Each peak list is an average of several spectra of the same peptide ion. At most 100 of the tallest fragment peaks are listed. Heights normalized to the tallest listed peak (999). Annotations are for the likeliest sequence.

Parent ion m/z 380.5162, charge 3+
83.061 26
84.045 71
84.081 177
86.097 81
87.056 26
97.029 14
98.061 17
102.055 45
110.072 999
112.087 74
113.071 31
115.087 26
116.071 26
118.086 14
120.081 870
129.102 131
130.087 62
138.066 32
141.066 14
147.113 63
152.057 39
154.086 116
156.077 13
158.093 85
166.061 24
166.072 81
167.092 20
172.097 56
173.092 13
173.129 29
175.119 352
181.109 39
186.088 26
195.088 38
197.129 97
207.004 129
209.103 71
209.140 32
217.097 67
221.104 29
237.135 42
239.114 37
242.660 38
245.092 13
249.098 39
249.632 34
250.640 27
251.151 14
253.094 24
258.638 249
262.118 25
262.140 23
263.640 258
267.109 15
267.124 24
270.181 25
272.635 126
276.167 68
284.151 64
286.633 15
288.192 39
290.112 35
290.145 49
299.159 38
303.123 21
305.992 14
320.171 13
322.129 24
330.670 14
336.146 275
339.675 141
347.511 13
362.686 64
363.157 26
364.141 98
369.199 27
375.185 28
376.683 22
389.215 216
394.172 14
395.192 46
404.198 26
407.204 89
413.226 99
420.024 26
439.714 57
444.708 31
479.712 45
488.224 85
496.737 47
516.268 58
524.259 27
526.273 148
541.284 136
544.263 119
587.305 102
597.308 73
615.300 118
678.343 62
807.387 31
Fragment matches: 84.045 is imm E-18, 87.056 is imm N, 102.055 is imm E, 110.072 is imm H, 112.087 is imm R-17, 120.081 is imm F, 158.093 is y1-17, 175.119 is y1, 186.088 is int(NA), 221.104 is int(HT-18), 239.114 is int(HT), 245.092 is b2-17, 249.098 is int(EH-18), 262.118 is b2, 262.140 is y4-18^2+, 267.109 is int(EH), 276.167 is y2, 330.670 is y5-18^2+, 339.675 is y5^2+, 395.192 is y6-18^2+, 404.198 is y6^2+, 413.226 is y3, 439.714 is y7^2+, 488.224 is y8-17^2+, 496.737 is y8^2+, 524.259 is y4-17, 541.284 is y4, 678.343 is y5, 807.387 is y6
Candidate: FNAEHQHTR [firm, 99%]
Theoretical neutral mass: 1138.5268 Da
Cleavages seen: 8 of 8
From protein: Macrodomain Ter protein (matP, P0A8N0)
Order not shown by the fragments: none

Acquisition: This sample is of Escherichia coli origin. Fragmentation | HCD.